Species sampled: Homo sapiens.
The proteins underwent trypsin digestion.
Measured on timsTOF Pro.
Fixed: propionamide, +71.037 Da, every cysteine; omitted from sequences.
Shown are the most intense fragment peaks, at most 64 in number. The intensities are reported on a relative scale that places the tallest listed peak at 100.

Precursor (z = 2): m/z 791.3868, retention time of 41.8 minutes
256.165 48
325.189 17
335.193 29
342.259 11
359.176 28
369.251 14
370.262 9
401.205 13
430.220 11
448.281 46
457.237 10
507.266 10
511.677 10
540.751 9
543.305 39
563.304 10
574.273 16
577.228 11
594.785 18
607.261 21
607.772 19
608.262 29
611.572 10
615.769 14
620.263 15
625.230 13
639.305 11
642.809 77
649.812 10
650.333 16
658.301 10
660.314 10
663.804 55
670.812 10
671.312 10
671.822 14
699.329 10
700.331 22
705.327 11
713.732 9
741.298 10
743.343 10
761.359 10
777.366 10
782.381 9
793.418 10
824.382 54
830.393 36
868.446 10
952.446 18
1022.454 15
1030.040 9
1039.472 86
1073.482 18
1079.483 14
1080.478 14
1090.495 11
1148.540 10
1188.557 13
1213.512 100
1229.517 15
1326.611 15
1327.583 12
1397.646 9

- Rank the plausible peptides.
  ALAICSQCSDISTK (99%)

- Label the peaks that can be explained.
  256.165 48 b3
325.189 17 ?
335.193 29 y3
342.259 11 ?
359.176 28 int(AIC)
369.251 14 b4
370.262 9 ?
401.205 13 ?
430.220 11 ?
448.281 46 y4
457.237 10 ?
507.266 10 ?
511.677 10 ?
540.751 9 ?
543.305 39 b5
563.304 10 y5
574.273 16 ?
577.228 11 ?
594.785 18 ?
607.261 21 y10^2
607.772 19 ?
608.262 29 ?
611.572 10 ?
615.769 14 ?
620.263 15 ?
625.230 13 ?
639.305 11 ?
642.809 77 ?
649.812 10 ?
650.333 16 y6
658.301 10 ?
660.314 10 ?
663.804 55 y11^2
670.812 10 ?
671.312 10 ?
671.822 14 ?
699.329 10 y12^2
700.331 22 ?
705.327 11 ?
713.732 9 ?
741.298 10 ?
743.343 10 ?
761.359 10 ?
777.366 10 ?
782.381 9 p-18^2
793.418 10 ?
824.382 54 y7
830.393 36 ?
868.446 10 ?
952.446 18 y8
1022.454 15 y9-17
1030.040 9 ?
1039.472 86 y9
1073.482 18 ?
1079.483 14 ?
1080.478 14 ?
1090.495 11 ?
1148.540 10 ?
1188.557 13 ?
1213.512 100 y10
1229.517 15 ?
1326.611 15 y11
1327.583 12 ?
1397.646 9 y12

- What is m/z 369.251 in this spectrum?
  The ion b4 accounts for m/z 369.251: the first 4 residues (ALAI), charge 1+.

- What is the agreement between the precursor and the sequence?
  The calculated value is m/z 791.3842, and the resulting error is +3.3 ppm.